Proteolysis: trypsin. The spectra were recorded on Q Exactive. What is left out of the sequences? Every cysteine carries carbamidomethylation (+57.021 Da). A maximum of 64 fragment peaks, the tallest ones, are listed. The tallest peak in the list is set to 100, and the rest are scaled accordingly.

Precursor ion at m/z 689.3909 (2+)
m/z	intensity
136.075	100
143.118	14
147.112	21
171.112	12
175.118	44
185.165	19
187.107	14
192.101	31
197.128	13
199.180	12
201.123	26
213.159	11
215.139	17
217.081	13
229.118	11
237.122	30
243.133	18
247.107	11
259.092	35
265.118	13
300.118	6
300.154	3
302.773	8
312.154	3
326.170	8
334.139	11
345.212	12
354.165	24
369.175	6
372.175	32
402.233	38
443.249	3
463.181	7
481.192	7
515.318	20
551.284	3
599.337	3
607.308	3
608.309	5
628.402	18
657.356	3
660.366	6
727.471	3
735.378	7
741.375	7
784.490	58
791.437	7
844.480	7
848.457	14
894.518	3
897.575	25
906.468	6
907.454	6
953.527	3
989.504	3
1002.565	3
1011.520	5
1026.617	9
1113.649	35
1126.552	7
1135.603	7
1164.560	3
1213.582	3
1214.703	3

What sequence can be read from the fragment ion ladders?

The precursor has m/z 689.3909 and charge 2+, which gives a neutral mass of 1376.767 Da.

y series, reading in from the C-terminus, initial value water plus a proton (19.018):
y1 147.112: +128.094 = K
y3 345.212: +198.100 = possibly P + T
y4 402.233: +57.021 = G
y5 515.318: +113.085 = L/I
y6 628.402: +113.084 = L/I
y7 727.471: +99.069 = V
y8 784.490: +57.019 = G
y9 897.575: +113.085 = L/I
y10 1026.617: +129.042 = E
y11 1113.649: +87.032 = S
y12 1214.703: +101.054 = T
What is left from the last y ion to MH+: 163.07 = Y

Starting from a proton (1.007), the b series reads from the N-terminus:
b2 265.118: +264.111 = possibly T + Y
b4 481.192: +216.074 = possibly D + T, or E + S

Reading, N- to C-terminus: YTSELGVLLG[198.100 Da]K (unresolved stretches are given as masses). Mass does not tell L from I, so L stands for either.

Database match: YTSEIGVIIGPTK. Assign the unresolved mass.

PT accounts for the 198.100 gap (calc. 198.100).
The whole peptide comes to 1376.755 Da, against 1376.767 measured.

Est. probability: 0.90
Marked peaks:
147.11	y1
345.21	y3
402.23	y4
515.32	y5
628.40	y6
727.47	y7
784.49	y8
897.58	y9
1026.62	y10
1113.65	y11
1214.70	y12
265.12	b2
481.19	b4
599.34	y12-NH3²⁺
247.11	b2-H2O
334.14	b3-H2O
463.18	b4-H2O
237.12	a2
143.12	internal IG-CO
171.11	internal IG
185.17	internal VI-CO
213.16	internal VI
215.14	internal EI-CO
217.08	internal SE
243.13	internal EI
300.15	internal EIG
136.08	imm. Y